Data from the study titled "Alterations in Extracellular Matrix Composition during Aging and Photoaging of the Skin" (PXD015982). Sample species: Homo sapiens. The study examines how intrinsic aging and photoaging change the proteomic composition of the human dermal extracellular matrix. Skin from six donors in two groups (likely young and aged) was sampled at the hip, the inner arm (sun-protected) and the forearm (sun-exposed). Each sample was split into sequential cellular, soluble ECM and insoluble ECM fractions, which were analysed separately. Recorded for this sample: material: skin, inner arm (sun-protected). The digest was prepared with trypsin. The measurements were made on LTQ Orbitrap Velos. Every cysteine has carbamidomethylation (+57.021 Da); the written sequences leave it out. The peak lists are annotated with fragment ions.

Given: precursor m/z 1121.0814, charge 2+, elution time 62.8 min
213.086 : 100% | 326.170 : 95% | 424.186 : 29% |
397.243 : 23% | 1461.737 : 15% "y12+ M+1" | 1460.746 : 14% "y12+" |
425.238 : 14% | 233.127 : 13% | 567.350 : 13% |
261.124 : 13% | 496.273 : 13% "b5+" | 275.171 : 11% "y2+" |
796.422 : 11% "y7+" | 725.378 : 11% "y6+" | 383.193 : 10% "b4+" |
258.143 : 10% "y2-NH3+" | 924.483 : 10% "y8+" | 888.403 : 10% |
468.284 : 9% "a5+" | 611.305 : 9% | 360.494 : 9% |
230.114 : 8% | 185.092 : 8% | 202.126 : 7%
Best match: GLPDLVADPYYIQASTYVQK [90%]
Precursor error: +5.2 ppm
Backbone bonds with an ion: 7 of 19
Protein: Protein-lysine 6-oxidase (LOX, P28300)
Taxon: Homo sapiens
Precursor neutral mass: 2240.148 Da
Specificity: one end was not made by the enzyme
Residues the ladder does not order: G1-D4, V6-D8, P9-I12, S15-V18, Q19-K20